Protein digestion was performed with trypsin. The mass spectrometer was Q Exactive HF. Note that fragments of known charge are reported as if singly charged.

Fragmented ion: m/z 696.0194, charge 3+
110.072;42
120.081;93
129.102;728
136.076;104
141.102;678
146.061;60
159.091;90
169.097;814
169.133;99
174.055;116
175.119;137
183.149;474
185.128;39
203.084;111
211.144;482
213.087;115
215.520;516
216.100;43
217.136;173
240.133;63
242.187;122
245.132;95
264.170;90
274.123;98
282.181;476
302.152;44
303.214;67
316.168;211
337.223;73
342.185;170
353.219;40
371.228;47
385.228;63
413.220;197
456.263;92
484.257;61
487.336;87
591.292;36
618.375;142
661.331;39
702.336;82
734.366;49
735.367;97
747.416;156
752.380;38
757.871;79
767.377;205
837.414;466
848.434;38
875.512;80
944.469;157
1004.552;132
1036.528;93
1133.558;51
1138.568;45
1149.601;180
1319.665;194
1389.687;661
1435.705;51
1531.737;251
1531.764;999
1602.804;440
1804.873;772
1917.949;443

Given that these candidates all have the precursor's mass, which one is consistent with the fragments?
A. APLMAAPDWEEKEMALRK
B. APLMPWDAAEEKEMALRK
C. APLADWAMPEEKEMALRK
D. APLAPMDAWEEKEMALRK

A
Matched b and y ions by option: 17 for A, 12 for B, 11 for C and 13 for D.

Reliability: 0.99
Peak assignments: {"y2": 303.21, "y4": 487.34, "y5": 618.38, "y6": 747.42, "y7": 875.51, "y8": 1004.55, "y10": 1319.67, "y12": 1531.76, "y13": 1602.80, "y14^2+": 837.41, "y15": 1804.87, "y16": 1917.95, "b2": 169.10, "b3": 282.18, "b4": 413.22, "b5": 484.26, "b8": 767.38, "y1-H2O": 129.10, "y12-NH3^2+": 757.87, "b3-H2O": 264.17, "a2": 141.10, "a4": 385.23, "a5": 456.26, "internal-PL-CO": 183.15, "internal-AL": 185.13, "internal-MA": 203.08, "internal-PL": 211.14, "internal-PD": 213.09, "internal-LM-CO": 217.14, "internal-AAP": 240.13, "internal-LM": 245.13, "internal-MAA": 274.12, "internal-LMA": 316.17, "internal-PLM": 342.19, "immonium W": 159.09}